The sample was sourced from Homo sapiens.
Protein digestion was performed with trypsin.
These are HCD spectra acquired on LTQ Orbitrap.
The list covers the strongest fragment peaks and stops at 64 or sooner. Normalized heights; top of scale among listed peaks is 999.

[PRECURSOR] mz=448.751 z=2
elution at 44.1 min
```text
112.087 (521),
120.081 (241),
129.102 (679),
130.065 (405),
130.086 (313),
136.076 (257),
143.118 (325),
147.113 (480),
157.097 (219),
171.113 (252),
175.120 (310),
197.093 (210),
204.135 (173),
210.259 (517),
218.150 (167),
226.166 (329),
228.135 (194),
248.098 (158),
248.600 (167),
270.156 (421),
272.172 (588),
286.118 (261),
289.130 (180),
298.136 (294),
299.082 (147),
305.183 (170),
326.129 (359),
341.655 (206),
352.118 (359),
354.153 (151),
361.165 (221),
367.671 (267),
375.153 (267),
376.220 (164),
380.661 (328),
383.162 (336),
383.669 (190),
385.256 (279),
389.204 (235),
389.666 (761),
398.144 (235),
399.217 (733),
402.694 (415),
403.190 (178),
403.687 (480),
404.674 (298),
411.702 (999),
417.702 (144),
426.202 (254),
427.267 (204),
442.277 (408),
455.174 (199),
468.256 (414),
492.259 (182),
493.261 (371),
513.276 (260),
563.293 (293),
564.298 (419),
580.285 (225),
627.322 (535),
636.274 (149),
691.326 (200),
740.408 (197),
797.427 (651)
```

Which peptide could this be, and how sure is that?
VGINHASAK (99%)

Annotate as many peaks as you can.
129.102 a2, 130.086 y1-17, 147.113 y1, 157.097 b2, 218.150 y2, 305.183 y3, 376.220 y4, 399.217 y8^2, 513.276 y5, 627.322 y6, 740.408 y7, 797.427 y8

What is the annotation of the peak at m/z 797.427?
m/z 797.427 is due to y8, that is, the last 8 residues (GINHASAK), charge 1+.